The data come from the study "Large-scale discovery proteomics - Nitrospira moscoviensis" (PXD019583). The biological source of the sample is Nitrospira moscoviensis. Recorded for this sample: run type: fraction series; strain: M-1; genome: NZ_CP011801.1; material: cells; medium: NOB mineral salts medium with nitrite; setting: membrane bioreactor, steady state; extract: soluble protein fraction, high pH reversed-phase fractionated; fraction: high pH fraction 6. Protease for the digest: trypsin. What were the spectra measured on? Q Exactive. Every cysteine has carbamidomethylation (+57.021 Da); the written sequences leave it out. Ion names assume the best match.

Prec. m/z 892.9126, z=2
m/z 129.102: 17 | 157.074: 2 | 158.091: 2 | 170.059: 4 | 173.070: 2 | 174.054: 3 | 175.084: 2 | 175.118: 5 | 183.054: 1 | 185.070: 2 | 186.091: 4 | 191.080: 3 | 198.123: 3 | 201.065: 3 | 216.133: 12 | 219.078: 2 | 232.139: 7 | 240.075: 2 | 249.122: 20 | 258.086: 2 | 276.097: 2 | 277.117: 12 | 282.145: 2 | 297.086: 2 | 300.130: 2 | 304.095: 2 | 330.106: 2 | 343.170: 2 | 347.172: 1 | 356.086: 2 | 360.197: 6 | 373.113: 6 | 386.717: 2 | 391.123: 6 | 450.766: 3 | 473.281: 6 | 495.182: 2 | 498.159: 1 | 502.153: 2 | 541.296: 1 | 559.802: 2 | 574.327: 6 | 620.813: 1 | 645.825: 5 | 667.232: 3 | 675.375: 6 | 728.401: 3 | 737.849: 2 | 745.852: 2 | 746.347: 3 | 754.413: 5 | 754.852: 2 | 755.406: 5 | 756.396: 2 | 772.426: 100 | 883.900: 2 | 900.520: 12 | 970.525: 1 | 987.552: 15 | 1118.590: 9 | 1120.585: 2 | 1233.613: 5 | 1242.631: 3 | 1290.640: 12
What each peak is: y1 +R at 175.118, y2 +G at 232.139, y3 +Q at 360.197, y4 +L at 473.281, y5 +T at 574.327, y6 +T at 675.375, y7 +P at 772.426, y7(2+) at 386.717, y8 +K at 900.520, y8(2+) at 450.766, y9 +S at 987.552, y10 +M at 1118.590, y10(2+) at 559.802, y11 +D at 1233.613, y12 +G at 1290.640, y12(2+) at 645.825, y13(2+) +W(diox) at 754.852, b2 +FE at 277.117, b3 +W(diox) at 495.182, b5 +GD at 667.232, y1-NH3 at 158.091, y3-NH3 at 343.170, y7-H2O at 754.413, y7-NH3 at 755.406, y9-NH3 at 970.525, y13-H2O(2+) at 745.852, y13-NH3(2+) at 746.347, a2 at 249.122, p-H2O(2+) at 883.900, int SK-H2O at 198.123, int SK at 216.133, int MS at 219.078, int W(diox)G at 276.097, int GDM at 304.095, int MSK at 347.172, int W(diox)GD at 391.123, int PTTLQ at 541.296
Putative peptide: FEW(diox)GDMSKPTTLQGR, probability 0.90
Formula: C77H117N21O26S; Share of listed intensity explained: 79%; Bond coverage: 13 of 14; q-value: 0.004; Protein match: Uncharacterized protein (NITMOv2_4475, A0A0K2GIZ3); Residues: 34-48; Taxon: Nitrospira moscoviensis; Neutral mass: 1783.811 Da; Residues the ladder does not order: F1-E2